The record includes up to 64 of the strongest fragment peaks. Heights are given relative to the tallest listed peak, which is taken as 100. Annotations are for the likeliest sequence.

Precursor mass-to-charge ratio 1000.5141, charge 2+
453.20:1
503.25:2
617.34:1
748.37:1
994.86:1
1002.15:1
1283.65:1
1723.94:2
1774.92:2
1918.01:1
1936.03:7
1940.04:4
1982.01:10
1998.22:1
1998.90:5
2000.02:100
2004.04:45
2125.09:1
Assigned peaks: 748.37 is y6 | 1283.65 is y11 | 1723.94 is y15 | 503.25 is b4 | 2000.02 is parent
Rank 1: EM(+15.99)LLLTGLDHITEEELK
Conf.: highly likely, 90%
Formula: C87H146N20O31S | Theoretical neutral mass: 1999.0184 Da | Mass error: -2.4 ppm | Matched intensity: 57% | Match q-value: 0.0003 | Protein's organism: Mus musculus | Residues whose order the peaks leave open: E1-M2, L5-T6, G7-I11, T12-K17

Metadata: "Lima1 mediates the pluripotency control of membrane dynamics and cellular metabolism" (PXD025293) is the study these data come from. The sample was taken from Mus musculus. The sample: treatment: proximity-dependent biotinylation of Lima1 interactors; extract: anti-biotin antibody enrichment of biotinylated peptides. Enzyme used for proteolysis: trypsin. Mass spectrometer: timsTOF Pro. Fragment peaks have been charge-reduced to 1+ wherever their charge could be determined.